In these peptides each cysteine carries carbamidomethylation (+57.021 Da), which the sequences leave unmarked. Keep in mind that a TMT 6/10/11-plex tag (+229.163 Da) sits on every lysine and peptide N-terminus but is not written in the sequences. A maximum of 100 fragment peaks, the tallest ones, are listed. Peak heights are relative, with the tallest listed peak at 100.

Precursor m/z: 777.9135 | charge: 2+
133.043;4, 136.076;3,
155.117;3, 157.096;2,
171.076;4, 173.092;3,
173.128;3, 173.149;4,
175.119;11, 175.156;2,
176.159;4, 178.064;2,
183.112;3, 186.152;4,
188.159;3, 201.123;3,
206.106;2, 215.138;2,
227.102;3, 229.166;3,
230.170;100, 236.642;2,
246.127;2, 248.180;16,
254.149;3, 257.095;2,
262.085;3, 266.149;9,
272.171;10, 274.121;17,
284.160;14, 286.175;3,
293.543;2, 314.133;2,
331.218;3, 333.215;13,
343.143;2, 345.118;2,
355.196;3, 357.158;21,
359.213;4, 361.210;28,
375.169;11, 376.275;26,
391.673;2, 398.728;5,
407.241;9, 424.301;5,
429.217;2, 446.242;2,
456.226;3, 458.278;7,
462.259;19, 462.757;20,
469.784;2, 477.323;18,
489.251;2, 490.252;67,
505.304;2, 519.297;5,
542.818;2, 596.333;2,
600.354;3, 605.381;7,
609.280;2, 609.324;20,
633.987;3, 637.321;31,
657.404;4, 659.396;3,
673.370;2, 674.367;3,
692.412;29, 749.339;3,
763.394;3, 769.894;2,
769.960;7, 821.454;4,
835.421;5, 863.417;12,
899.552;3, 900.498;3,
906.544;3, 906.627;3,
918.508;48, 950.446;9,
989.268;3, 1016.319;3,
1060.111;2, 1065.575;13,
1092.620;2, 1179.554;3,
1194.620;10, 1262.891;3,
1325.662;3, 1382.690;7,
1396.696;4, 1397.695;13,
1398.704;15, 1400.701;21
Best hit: MEFPESQTK 0.99
Mods: only the fixed ones
Chemical formula: C63[13C]8H113N13[15N]2O21S
Share of listed intensity explained: 55%
Protein match: Pre-mRNA-splicing factor CWC22 homolog (CWC22, Q9HCG8)
Position in protein: 479-487
Measured neutral mass: 1553.812 Da
Order not fixed by the main ion series: none
Assignments:
ion	m/z
int(PE)	227.102
cleaved tag	230.170
int(PES)	314.133
a1	333.215
b1	361.210
y1	376.275
a2	462.259
y2	477.323
b2	490.252
y3	605.381
a3	609.324
b3	637.321
y4	692.412
y5	821.454
a5	835.421
b5	863.417
y6-H2O	900.498
y6	918.508
b6	950.446
y7	1065.575
b8	1179.554
y8	1194.620

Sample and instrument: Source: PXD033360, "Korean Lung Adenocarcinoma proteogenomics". The sample was taken from Homo sapiens. Experimental condition: material: lung tissue; clinical group: never-smoker lung adenocarcinoma without EGFR or ALK alteration; extract: tryptic peptides, high-pH reversed-phase fraction, global proteome; fraction: 10. Proteins were subjected to digestion with trypsin. The peptide ions were fragmented by HCD; the mass spectrometer was Q Exactive.